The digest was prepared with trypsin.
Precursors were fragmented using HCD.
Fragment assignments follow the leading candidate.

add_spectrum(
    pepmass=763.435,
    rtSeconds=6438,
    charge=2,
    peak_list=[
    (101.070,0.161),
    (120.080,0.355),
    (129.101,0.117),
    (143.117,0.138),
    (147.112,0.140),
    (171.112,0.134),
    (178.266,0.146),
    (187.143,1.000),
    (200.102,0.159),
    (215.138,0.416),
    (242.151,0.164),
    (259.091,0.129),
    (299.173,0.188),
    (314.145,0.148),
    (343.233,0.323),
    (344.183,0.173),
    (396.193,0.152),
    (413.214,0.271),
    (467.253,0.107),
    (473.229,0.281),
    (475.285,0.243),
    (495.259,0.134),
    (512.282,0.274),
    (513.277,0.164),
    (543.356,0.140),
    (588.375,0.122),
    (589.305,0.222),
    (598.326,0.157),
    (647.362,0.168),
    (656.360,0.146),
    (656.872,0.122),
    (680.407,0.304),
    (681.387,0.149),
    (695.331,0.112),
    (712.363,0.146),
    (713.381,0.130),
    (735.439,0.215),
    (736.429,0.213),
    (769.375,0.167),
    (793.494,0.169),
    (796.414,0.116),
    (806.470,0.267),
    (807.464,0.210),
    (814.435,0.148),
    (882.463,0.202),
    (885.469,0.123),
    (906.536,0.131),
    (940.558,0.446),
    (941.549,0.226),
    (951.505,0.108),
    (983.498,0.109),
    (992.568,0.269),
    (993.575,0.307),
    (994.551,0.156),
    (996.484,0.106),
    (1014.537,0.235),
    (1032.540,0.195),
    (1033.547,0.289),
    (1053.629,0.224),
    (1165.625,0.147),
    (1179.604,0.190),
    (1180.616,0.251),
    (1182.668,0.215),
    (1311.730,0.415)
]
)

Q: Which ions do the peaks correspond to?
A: 147.112 -> y1, 343.233 -> y3, 543.356 -> y5, 680.407 -> y6, 793.494 -> y7, 940.558 -> y8, 1053.629 -> y9, 1182.668 -> y10, 1311.730 -> y11, 656.360 -> y11++, 215.138 -> b2, 344.183 -> b3, 473.229 -> b4, 129.101 -> y1-H2O, 647.362 -> y11-H2O++, 1165.625 -> b10-H2O, 681.387 -> b12-H2O++, 187.143 -> a2, 120.080 -> imm. F

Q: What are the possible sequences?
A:
- TIEEIFLHSLPVK	0.99